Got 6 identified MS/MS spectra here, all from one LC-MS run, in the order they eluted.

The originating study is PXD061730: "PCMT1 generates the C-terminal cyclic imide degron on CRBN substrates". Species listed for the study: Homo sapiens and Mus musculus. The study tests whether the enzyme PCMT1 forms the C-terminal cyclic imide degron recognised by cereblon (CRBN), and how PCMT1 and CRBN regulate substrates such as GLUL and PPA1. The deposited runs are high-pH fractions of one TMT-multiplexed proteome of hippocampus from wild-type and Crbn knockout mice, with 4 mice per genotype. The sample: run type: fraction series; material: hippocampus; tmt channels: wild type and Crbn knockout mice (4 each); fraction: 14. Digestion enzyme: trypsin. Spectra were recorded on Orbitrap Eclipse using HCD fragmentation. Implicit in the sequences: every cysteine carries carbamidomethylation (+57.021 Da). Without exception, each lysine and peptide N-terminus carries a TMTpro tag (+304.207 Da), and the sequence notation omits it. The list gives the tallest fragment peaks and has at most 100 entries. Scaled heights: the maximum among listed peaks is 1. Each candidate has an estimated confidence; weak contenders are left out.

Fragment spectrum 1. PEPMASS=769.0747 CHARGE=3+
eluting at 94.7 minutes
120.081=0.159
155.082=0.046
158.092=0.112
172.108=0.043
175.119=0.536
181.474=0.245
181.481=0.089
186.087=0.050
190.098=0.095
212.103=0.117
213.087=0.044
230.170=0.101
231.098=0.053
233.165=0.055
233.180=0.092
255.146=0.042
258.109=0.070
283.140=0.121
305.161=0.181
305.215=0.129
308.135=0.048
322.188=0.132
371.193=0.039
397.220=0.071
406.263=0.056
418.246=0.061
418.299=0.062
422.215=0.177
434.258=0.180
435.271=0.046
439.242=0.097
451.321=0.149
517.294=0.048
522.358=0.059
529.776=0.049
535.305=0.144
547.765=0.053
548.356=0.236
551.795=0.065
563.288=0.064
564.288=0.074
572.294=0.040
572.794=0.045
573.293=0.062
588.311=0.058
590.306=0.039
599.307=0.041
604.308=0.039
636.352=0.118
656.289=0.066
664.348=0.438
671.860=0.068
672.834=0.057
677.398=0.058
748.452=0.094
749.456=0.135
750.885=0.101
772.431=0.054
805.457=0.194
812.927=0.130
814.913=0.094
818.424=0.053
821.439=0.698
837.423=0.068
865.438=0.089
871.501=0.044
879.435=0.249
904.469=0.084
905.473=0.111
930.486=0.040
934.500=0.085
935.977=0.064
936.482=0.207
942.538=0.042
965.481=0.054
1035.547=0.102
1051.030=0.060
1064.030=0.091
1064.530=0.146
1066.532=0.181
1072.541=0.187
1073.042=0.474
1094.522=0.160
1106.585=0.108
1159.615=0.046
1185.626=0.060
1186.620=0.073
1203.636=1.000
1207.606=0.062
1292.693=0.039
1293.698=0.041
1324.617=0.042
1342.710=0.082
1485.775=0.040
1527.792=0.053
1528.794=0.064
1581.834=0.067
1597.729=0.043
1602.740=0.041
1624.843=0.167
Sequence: ETEPGQRPATEQELLFR (confident, 99%)
Labelled peaks: 120.081 is imm(F) | 155.082 is PG internal | 158.092 is y1-NH3 | 175.119 is y1 | 186.087 is GQ internal | 213.087 is TE-H2O internal | 231.098 is TE internal | 258.109 is EQ internal | 283.140 is PGQ internal | 305.161 is y2-NH3 | 305.215 is tag ion | 322.188 is y2 | 371.193 is QEL internal | 406.263 is a1 | 418.246 is y3-NH3 | 434.258 is b1 | 435.271 is y3 | 439.242 is PGQR internal | 517.294 is b2-H2O | 535.305 is b2 | 548.356 is y4 | 551.795 is b7(2+) | 636.352 is a3 | 656.289 is PATEQE internal | 664.348 is b3 | 671.860 is y11-NH3(2+) | 677.398 is y5 | 750.885 is b11(2+) | 805.457 is y6 | 812.927 is y14-NH3(2+) | 814.913 is b12(2+) | 818.424 is b5 | 821.439 is y14(2+) | 879.435 is b13(2+) | 934.500 is y7 | 935.977 is b14(2+) | 936.482 is y16(2+) | 1035.547 is y8 | 1106.585 is y9 | 1185.626 is y10-H2O | 1186.620 is y10-NH3 | 1203.636 is y10 | 1342.710 is y11-NH3 | 1527.792 is y13-NH3 | 1528.794 is y13-NH3+i | 1624.843 is y14-NH3

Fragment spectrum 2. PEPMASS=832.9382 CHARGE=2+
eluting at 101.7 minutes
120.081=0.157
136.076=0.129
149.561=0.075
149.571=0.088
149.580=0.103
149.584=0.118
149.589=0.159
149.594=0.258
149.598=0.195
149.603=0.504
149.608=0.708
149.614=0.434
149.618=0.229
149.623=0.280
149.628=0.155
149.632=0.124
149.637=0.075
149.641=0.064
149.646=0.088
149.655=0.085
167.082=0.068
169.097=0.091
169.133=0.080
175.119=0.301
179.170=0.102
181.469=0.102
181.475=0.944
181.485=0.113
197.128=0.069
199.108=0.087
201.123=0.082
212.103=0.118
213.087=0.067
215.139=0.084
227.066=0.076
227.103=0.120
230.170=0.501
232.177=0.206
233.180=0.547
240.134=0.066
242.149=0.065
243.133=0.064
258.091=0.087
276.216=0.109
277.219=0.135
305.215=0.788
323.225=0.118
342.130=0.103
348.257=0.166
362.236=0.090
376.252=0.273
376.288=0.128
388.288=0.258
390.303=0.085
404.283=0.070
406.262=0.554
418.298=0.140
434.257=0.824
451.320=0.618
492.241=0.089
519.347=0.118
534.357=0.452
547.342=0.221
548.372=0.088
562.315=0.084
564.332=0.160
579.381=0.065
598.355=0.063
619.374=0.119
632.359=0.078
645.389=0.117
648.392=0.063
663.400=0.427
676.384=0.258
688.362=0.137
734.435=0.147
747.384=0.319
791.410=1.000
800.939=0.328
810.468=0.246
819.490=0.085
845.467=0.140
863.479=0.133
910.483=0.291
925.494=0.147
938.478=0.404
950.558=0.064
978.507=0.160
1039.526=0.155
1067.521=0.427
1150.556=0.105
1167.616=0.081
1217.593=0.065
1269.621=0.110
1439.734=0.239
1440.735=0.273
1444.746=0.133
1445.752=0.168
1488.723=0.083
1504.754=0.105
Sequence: ELEDFEM[Oxidation]K (confident, 99%)
Labelled peaks: 120.081 is imm(F) | 305.215 is tag ion | 406.262 is a1 | 434.257 is b1 | 451.320 is y1 | 519.347 is a2 | 534.357 is y2-CH4SO | 547.342 is b2 | 598.355 is y2 | 648.392 is a3 | 663.400 is y3-CH4SO | 676.384 is b3 | 791.410 is b4 | 800.939 is prec-CH4SO(2+) | 810.468 is y4-CH4SO | 910.483 is a5 | 925.494 is y5-CH4SO | 938.478 is b5 | 1039.526 is a6 | 1067.521 is b6 | 1150.556 is b7-CH4SO | 1167.616 is y7-CH4SO

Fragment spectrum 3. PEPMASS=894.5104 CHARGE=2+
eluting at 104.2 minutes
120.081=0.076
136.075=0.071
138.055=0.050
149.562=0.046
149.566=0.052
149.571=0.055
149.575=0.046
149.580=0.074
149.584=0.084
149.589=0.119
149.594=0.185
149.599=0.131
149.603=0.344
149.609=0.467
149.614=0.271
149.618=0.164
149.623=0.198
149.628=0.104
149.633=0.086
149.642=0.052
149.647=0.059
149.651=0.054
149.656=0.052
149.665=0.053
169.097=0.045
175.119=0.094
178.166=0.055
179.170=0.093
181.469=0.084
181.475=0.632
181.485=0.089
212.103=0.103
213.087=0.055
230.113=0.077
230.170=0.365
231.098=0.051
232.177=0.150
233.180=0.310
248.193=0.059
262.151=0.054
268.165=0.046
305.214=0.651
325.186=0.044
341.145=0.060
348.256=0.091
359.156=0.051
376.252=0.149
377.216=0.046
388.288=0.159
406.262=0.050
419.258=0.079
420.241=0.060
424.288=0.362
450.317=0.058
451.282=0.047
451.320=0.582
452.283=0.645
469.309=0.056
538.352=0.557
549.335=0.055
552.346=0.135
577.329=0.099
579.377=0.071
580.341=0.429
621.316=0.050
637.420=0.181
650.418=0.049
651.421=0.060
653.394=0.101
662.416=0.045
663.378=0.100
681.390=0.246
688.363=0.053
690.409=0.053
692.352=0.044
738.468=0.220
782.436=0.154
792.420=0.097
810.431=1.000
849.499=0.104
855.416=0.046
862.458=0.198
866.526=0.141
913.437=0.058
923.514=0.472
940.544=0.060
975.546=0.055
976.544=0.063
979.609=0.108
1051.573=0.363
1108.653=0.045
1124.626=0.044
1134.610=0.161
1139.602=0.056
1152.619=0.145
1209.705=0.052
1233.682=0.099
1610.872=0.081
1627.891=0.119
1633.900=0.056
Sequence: ANSLGDLYAQK (fairly confident, 90%)
Labelled peaks: 136.075 is imm(Y) | 305.214 is tag ion | 348.256 is a1 | 376.252 is b1 | 451.320 is y1 | 549.335 is a3 | 577.329 is b3 | 579.377 is y2 | 650.418 is y3 | 662.416 is a4 | 690.409 is b4 | 862.458 is b6 | 975.546 is b7 | 976.544 is b7+i
Apparently also in the isolation window: FQTEIQTVSK (2+), giving 538.352 is y2 | 580.341 is b2 | 637.420 is y3 | 681.390 is b3 | 738.468 is y4 | 810.431 is b4 | 866.526 is y5 | 923.514 is b5 | 979.609 is y6 | 1051.573 is b6 | 1108.653 is y7 | 1152.619 is b7 | 1209.705 is y8

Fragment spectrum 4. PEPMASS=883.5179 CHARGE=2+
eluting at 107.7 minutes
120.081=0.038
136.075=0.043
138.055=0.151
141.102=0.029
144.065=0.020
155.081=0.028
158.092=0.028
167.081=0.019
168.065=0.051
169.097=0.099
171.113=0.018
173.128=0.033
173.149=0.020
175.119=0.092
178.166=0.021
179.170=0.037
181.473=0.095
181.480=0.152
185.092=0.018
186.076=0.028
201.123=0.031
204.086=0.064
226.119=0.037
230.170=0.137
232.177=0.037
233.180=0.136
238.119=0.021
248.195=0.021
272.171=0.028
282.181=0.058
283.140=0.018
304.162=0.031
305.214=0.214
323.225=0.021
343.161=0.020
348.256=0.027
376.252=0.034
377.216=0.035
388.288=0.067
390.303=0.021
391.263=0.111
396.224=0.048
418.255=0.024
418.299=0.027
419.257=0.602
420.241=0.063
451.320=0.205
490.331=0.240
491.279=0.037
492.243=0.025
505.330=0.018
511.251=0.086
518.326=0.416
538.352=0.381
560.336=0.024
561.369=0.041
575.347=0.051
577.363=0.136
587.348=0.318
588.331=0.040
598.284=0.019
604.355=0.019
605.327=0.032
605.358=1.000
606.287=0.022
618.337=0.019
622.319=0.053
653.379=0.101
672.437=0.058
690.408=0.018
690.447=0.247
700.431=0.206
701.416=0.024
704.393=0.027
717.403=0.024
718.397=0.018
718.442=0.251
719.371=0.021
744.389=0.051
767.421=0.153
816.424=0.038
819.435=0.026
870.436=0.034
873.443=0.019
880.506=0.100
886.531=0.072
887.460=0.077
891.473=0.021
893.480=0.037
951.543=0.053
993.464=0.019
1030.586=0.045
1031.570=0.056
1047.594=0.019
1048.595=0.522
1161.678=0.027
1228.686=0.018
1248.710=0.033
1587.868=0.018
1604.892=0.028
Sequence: NVSIPALNDSK (confident, 99%)
Labelled peaks: 141.102 is PA-CO internal | 169.097 is PA internal | 173.128 is SI-CO internal | 201.123 is SI internal | 282.181 is IPA internal | 305.214 is tag ion | 343.161 is LND internal | 391.263 is a1 | 396.224 is PALN internal | 419.257 is b1 | 451.320 is y1 | 490.331 is a2 | 511.251 is PALND internal | 518.326 is b2 | 538.352 is y2 | 577.363 is a3 | 587.348 is b3-H2O | 588.331 is b3-NH3 | 598.284 is PALNDS internal | 605.358 is b3 | 653.379 is y3 | 690.447 is a4 | 700.431 is b4-H2O | 701.416 is b4-NH3 | 718.442 is b4 | 767.421 is y4 | 880.506 is y5 | 886.531 is b6 | 951.543 is y6 | 1030.586 is y7-H2O | 1031.570 is y7-NH3 | 1048.595 is y7 | 1161.678 is y8 | 1228.686 is b9 | 1248.710 is y9

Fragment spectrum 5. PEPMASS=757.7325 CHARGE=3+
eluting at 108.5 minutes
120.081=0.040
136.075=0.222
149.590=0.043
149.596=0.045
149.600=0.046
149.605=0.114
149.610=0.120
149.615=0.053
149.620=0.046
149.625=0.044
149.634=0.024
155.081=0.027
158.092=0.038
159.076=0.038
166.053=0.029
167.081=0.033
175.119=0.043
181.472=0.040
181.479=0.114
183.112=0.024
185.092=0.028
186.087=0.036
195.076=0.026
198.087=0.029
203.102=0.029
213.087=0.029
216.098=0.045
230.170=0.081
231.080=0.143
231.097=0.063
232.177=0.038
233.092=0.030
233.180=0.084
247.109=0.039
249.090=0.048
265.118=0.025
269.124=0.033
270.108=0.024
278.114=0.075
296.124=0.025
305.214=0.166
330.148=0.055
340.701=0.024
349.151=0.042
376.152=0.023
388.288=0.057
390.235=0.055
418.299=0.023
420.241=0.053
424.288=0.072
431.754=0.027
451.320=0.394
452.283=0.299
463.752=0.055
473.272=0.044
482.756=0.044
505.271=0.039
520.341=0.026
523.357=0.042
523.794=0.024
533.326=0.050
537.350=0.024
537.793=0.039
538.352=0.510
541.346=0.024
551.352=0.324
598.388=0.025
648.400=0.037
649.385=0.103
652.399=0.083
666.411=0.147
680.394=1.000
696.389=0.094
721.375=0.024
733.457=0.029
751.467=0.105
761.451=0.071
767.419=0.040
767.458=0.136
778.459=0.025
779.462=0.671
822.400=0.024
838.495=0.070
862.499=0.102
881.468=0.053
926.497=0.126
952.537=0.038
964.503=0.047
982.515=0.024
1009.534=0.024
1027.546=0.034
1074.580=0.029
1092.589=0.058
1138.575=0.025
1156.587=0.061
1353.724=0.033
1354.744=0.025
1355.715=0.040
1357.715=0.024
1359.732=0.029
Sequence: FVEVM[Oxidation]TEYNATQSK (confident, 99%)
Labelled peaks: 120.081 is imm(F) | 136.075 is imm(Y) | 158.092 is NA-CO internal | 186.087 is NA internal | 198.087 is QS-H2O internal | 203.102 is TE-CO internal | 213.087 is TE-H2O internal | 216.098 is QS internal | 231.080 is M[Oxidation]T-H2O internal | 231.097 is TE internal | 247.109 is VM[Oxidation] internal | 249.090 is M[Oxidation]T internal | 278.114 is YN internal | 305.214 is tag ion | 349.151 is YNA internal | 376.152 is EVM[Oxidation] internal | 424.288 is a1 | 451.320 is y1 | 452.283 is b1 | 520.341 is y2-H2O | 523.357 is a2 | 538.352 is y2 | 551.352 is b2 | 648.400 is y3-H2O | 649.385 is y3-NH3 | 652.399 is a3 | 666.411 is y3 | 680.394 is b3 | 751.467 is a4 | 761.451 is b4-H2O | 767.458 is y4 | 779.462 is b4 | 838.495 is y5 | 862.499 is b5-CH4SO | 926.497 is b5 | 952.537 is y6 | 1009.534 is b6-H2O | 1027.546 is b6 | 1092.589 is b7-CH4SO | 1138.575 is b7-H2O | 1156.587 is b7

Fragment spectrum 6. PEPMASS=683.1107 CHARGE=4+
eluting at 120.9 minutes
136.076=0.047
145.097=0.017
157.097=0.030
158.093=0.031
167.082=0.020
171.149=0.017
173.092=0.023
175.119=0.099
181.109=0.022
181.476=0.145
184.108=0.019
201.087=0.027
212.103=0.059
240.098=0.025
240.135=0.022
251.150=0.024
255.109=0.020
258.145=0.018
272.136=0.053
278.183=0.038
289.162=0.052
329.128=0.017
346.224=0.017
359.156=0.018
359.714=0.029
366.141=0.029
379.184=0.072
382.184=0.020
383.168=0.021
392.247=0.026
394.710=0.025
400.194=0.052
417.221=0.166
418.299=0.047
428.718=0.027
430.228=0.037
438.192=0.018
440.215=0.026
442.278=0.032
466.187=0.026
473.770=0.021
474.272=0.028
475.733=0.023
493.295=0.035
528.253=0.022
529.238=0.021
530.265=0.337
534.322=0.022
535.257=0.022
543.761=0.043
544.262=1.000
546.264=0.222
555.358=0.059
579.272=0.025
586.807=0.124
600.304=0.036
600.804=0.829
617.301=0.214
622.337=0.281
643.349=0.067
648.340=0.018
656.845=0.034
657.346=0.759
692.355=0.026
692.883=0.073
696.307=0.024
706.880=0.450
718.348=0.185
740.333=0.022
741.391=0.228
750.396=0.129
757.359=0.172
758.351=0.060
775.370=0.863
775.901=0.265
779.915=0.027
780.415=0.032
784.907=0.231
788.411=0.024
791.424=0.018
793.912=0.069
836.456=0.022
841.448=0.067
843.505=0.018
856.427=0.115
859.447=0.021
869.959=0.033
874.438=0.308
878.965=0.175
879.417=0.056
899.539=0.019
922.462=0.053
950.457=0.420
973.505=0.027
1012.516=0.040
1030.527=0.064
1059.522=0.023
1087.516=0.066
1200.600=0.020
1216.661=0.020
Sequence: STEPCAHLLVSSIGVVGTAEQNR (confident, 99%)
Labelled peaks: 145.097 is TA-CO internal | 157.097 is GV internal | 158.093 is y1-NH3 | 173.092 is TA internal | 175.119 is y1 | 201.087 is AE internal | 240.135 is SIG-H2O internal | 251.150 is HL internal | 258.145 is SIG internal | 272.136 is y2-NH3 | 289.162 is y2 | 329.128 is PCA internal | 359.156 is GTAE internal | 379.184 is y7-H2O(2+) | 392.247 is b1 | 400.194 is y3-NH3 | 417.221 is y3 | 428.718 is y8-H2O(2+) | 466.187 is PCAH internal | 493.295 is b2 | 528.253 is y4-H2O | 529.238 is y4-NH3 | 535.257 is b7-H2O(2+) | 544.262 is b7(2+) | 546.264 is y4 | 579.272 is PCAHL internal | 600.804 is b8(2+) | 617.301 is y5 | 622.337 is b3 | 648.340 is b9-H2O(2+) | 657.346 is b9(2+) | 692.355 is PCAHLL internal | 706.880 is b10(2+) | 718.348 is y6 | 741.391 is b11-H2O(2+) | 750.396 is b11(2+) | 757.359 is y7-H2O | 775.370 is y7 | 784.907 is b12-H2O(2+) | 793.912 is b12(2+) | 841.448 is b13-H2O(2+) | 856.427 is y8-H2O | 869.959 is b14-H2O(2+) | 874.438 is y8 | 878.965 is b14(2+) | 879.417 is b5 | 922.462 is a6 | 950.457 is b6 | 973.505 is y9 | 1012.516 is y10-H2O | 1030.527 is y10 | 1059.522 is a7 | 1087.516 is b7 | 1200.600 is b8